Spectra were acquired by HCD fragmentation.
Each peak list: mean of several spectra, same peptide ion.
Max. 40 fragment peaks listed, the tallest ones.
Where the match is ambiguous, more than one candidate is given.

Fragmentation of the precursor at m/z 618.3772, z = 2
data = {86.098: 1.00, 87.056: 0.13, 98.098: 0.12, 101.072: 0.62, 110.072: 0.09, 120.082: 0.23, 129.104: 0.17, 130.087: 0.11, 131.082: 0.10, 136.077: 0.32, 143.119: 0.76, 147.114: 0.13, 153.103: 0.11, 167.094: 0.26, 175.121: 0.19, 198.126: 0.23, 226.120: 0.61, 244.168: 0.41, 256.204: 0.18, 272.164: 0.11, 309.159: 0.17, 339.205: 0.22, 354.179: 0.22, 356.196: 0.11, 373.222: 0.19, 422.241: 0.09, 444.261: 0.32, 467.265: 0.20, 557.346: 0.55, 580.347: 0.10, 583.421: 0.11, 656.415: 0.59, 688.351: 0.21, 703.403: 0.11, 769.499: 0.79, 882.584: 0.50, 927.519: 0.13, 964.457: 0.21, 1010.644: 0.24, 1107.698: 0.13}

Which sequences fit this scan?
(+57.02)-APQILVLAPTR
Estimated confidence: 99%

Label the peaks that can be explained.
immonium L/I at 86.10 | a1 at 101.07 | y1 at 175.12 | a2 at 198.13 | b2 at 226.12 | PQI internal at 339.21 | b3 at 354.18 | y3-17 at 356.20 | y3 at 373.22 | y4 at 444.26 | b4 at 467.27 | y5 at 557.35 | b5 at 580.35 | y6 at 656.42 | y7 at 769.50 | y8 at 882.58 | y9 at 1010.64 | y10 at 1107.70

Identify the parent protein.
ATP-dependent RNA helicase DeaD (deaD, P0A9P6), residues 74 to 84.

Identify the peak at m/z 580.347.
At m/z 580.347: b5, corresponding to the first 5 residues (APQIL), charge 1+.

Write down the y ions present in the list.
y1, y3, y4, y5, y6, y7, y8, y9 and y10.

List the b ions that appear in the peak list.
b2, b3, b4 and b5.